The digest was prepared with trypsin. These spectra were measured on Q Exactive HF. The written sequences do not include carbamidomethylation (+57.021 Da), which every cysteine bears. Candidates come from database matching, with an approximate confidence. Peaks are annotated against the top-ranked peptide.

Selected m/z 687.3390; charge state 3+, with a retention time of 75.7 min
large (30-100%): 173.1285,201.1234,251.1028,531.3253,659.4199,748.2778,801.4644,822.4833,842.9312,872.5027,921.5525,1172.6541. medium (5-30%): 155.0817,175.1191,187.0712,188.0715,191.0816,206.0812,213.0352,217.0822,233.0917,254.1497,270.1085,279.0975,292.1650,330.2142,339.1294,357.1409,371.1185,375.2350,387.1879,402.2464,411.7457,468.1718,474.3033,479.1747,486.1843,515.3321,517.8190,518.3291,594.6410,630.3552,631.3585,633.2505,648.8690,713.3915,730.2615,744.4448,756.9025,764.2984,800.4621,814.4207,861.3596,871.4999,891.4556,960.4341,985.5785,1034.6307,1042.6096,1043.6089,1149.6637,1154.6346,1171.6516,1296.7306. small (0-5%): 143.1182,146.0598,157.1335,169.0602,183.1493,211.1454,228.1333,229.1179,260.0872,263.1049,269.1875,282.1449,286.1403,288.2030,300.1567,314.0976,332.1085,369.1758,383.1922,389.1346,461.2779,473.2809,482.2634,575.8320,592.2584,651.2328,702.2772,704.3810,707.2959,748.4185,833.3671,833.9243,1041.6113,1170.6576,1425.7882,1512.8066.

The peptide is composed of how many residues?
18 residues.

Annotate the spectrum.
175.1191,y1
375.2350,y3
474.3033,y4
531.3253,y5
659.4199,y6
330.2142,y6^2+
822.4833,y7
411.7457,y7^2+
921.5525,y8
461.2779,y8^2+
1034.6307,y9
517.8190,y9^2+
1149.6637,y10
1296.7306,y11
648.8690,y11^2+
713.3915,y12^2+
1512.8066,y13
756.9025,y13^2+
814.4207,y14^2+
842.9312,y15^2+
891.4556,y16^2+
594.6410,y16^3+
279.0975,b2
704.3810,y12-H2O^2+
833.9243,y15-H2O^2+
251.1028,a2
155.0817,internal PG
217.0822,internal SE
229.1179,internal DI
260.0872,internal GDS
263.1049,internal FD
270.1085,internal PGD
292.1650,internal YK
314.0976,internal DSE-H2O
332.1085,internal DSE
357.1409,internal PGDS
479.1747,internal DSEF
486.1843,internal PGDSE
633.2505,internal PGDSEF

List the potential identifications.
DYPGDSEFDIVYKGVTVR (very strong, 99%)
Probably mixed in: TVEGIAGLDINIR [z=2] - b2 201.1234, y2 288.2030, b4 387.1879, y3 402.2464, y4 515.3321, y5 630.3552, y7 800.4621, y8 871.4999, y10 1041.6113